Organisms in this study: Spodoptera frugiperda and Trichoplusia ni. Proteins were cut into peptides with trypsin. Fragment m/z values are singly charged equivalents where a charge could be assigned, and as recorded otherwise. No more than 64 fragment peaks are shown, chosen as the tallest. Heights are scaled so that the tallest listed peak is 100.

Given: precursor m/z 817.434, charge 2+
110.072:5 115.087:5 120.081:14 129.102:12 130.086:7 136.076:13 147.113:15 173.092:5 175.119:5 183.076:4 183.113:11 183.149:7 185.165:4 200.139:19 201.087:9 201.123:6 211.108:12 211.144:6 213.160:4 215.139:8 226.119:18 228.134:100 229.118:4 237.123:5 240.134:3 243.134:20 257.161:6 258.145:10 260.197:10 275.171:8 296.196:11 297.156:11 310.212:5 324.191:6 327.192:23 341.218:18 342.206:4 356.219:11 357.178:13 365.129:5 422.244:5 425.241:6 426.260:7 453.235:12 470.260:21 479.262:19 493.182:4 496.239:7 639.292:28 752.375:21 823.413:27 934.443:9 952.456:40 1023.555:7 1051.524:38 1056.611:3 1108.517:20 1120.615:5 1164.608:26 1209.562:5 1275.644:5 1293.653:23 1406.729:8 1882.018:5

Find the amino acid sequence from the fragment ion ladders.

Neutral mass 1632.853 Da (precursor m/z 817.434, 2+).

Take water plus a proton (19.018) as the start and read the y series from the C-terminus:
y1 147.113: +128.095 = K
y2 275.171: +128.058 = Q
y3 422.244: +147.073 = F
y4 479.262: +57.018 = G
y5 639.292: +160.030 = C(+57.02)
y6 752.375: +113.083 = L/I
y7 823.413: +71.038 = A
y8 952.456: +129.043 = E
y9 1051.524: +99.068 = V
y10 1164.608: +113.084 = L/I
y11 1293.653: +129.045 = E
y12 1406.729: +113.076 = L/I
Delta (MH+ - last y): 227.13 = a gap (could be A + R, or L/I + N, or Q + V, in either order)

In the b series, reading runs from the N-terminus and begins at a proton (1.007):
b2 228.134: +227.127 = a gap (could be A + R, or L/I + N, or Q + V, in either order)
b3 341.218: +113.084 = L/I
b4 470.260: +129.042 = E

Result: [227.127 Da]LELVEALC(+57.02)GFQK, incomplete where a mass is shown. L stands for leucine or isoleucine, which have the same mass.

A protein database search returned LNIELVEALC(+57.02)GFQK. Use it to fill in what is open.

The gap of 227.127 is LN, calculated 227.127.
Its calculated mass is 1632.855 Da, and the precursor gives 1632.853.

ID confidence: 0.99
Peak assignments:
| m/z | ion |
|---|---|
| 228.134 | b2 |
| 952.456 | y8 |
| 1051.524 | y9 |
| 639.292 | y5 |
| 823.413 | y7 |
| 1164.608 | y10 |
| 1293.653 | y11 |
| 752.375 | y6 |
| 470.260 | b4 |
| 243.134 | int IE |
| 200.139 | a2 |
| 479.262 | y4 |
| 341.218 | b3 |
| 147.113 | y1 |
| 120.081 | imm(F) |
| 357.178 | int NIE |
| 129.102 | y1-H2O |
| 211.108 | b2-NH3 |
| 453.235 | b4-NH3 |
| 356.219 | int IEL |
| 258.145 | y2-NH3 |
| 201.087 | int EA |
| 934.443 | y8-H2O |
| 275.171 | y2 |
| 1406.729 | y12 |
| 215.139 | int IE-CO |
| 130.086 | y1-NH3 |
| 324.191 | b3-NH3 |
| 257.161 | y2-H2O |
| 201.123 | int VE-CO |
| 365.129 | int C(+57.02)GF |
| 422.244 | y3 |
| 1275.644 | y11-H2O |
| 173.092 | int EA-CO |
| 229.118 | int VE |
| 213.160 | int LV |
| 185.165 | int LV-CO |
| 183.076 | int EA-H2O |